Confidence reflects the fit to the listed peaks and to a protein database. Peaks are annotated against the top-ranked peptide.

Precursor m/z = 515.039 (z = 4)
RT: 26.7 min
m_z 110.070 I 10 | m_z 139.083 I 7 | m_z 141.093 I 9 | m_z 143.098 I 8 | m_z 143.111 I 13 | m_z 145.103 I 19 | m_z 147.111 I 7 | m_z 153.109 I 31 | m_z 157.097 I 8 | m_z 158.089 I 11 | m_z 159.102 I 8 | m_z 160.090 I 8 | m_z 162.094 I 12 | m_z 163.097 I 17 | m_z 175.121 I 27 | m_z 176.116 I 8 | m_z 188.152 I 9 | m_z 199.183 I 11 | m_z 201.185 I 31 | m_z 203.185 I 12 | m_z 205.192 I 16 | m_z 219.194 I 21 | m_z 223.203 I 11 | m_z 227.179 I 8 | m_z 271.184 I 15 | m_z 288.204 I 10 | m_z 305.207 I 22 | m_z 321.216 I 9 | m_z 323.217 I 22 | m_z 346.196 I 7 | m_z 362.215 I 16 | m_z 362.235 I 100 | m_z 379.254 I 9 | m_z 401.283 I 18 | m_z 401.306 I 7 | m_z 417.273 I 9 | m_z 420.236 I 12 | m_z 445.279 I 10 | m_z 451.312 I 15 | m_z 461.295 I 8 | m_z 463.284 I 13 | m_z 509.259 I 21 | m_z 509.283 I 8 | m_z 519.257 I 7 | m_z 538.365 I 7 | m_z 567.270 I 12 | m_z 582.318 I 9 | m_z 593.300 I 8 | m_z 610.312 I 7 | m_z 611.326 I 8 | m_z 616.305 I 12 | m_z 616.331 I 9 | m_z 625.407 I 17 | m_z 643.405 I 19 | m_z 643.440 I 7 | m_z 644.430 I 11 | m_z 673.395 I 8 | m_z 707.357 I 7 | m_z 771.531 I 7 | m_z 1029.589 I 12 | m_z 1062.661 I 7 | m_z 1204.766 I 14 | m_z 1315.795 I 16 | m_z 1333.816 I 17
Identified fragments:
- b1, 362.235
- y1, 175.121
- y5, 643.405
- y3, 401.283
- y8, 1333.816
- y5-H2O, 625.407
- y8-H2O, 1315.795
- y7, 1204.766
- y8(3+), 445.279
- y2, 288.204
- a3, 582.318
- y6(2+), 538.365
- b3, 610.312
Rank 1: [iTRAQ8plex]-GM[Oxidation]TNEEK[iTRAQ8plex]EILIR (almost certain, 98%)
Calculated mass: 2056.1448 Da
Explained intensity: 31%
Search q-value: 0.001
From protein: Periostin (POSTN, A0ABI7ZPA9)
Protein positions: 543-554
Species: Felis catus
Measured neutral mass: 2056.127 Da

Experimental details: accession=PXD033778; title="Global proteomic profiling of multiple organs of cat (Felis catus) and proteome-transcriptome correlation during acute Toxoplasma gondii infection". Sample organism: Felis catus. The proteins underwent trypsin digestion. Mass spectrometer used: TripleTOF 5600.